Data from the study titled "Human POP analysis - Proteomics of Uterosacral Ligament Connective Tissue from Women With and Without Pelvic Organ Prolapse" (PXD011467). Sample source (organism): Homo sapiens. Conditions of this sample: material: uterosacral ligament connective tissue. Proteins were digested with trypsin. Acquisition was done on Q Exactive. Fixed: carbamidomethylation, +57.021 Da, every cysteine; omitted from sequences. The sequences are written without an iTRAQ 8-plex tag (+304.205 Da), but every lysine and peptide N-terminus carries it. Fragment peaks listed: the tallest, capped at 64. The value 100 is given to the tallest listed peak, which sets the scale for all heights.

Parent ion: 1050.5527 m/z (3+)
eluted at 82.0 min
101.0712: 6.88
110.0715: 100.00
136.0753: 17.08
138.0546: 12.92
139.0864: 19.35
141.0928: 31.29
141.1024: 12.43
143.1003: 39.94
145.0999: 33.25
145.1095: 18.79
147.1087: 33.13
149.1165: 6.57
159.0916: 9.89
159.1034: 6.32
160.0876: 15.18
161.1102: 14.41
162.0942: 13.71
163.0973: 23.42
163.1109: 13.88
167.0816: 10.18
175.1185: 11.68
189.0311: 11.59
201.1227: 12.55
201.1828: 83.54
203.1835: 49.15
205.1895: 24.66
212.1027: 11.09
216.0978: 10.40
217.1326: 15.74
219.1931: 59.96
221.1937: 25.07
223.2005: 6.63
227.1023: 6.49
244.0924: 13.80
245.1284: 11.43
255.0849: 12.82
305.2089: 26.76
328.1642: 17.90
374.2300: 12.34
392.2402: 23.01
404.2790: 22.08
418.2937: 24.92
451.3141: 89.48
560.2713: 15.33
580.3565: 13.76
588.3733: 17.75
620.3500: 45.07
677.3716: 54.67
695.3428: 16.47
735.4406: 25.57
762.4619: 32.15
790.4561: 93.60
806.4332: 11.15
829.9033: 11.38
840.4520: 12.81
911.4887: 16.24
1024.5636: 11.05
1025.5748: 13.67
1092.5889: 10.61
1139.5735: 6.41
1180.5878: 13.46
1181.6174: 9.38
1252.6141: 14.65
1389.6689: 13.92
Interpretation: SLDGIPFTVDAGGLIHCIEDFHK
Certainty: 90%
Calculated monoisotopic mass: 3148.6477 Da | From protein: Lipoma-preferred partner (LPP, Q93052) | Species: Homo sapiens
Fragment matches: 451.3141 y1+, 588.3733 y2+, 735.4406 y3+, 1092.5889 y6+, 1252.6141 y7+, 1389.6689 y8+, 695.3428 y8++, 1180.5878 y18++, 392.2402 b1+, 620.3500 b3+, 677.3716 b4+, 790.4561 b5+, 762.4619 a5+, 244.0924 DAG internal, 110.0715 immonium H, 305.2089 whole tag